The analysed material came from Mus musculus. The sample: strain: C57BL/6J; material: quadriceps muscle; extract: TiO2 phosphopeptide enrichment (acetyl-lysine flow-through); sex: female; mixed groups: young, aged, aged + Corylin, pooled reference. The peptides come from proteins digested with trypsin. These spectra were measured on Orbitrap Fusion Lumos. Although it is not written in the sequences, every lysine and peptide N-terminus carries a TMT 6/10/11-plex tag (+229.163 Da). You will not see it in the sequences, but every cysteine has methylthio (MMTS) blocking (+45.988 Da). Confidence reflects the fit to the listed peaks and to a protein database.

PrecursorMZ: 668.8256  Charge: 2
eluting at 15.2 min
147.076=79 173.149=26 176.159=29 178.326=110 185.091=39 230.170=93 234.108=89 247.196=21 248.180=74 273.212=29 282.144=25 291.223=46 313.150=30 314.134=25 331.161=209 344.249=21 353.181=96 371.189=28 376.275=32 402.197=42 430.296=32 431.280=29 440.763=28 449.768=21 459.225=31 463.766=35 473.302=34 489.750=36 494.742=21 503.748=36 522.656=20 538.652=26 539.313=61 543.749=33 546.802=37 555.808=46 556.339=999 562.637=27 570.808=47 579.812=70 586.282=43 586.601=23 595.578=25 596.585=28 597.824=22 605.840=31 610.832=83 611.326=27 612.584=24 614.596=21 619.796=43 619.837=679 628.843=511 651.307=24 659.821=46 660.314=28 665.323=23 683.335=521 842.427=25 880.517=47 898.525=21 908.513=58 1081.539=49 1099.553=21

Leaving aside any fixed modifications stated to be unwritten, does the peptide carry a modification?
Yes; phosphorylation on T3.

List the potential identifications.
SRT[+79.9663]PPSAPSQ (highly likely, 90%)

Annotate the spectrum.
y1+ = 147.076; y2+ = 234.108; y3+ = 331.161; y4+ = 402.197; y6+ = 586.282; y7+ = 683.335; b2+ = 473.302; b7++ = 503.748; y3-H2O+ = 313.150; y3-NH3+ = 314.134; y7-H2O+ = 665.323; b3-H3PO4+ = 556.339; b6-H2O++ = 459.225; b7-H3PO4+ = 908.513; b7-H2O++ = 494.742; b9-H3PO4++ = 546.802; precursor-H3PO4++ = 619.837; precursor-H2O++ = 659.821; precursor-NH3++ = 660.314; int. PS = 185.091; int. PPS = 282.144; int. PPSA = 353.181; tag ion = 230.170

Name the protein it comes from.
Serine/arginine repetitive matrix protein 2 (Srrm2, Q8BTI8), residues 2360 to 2369.

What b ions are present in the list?
b2 and b7.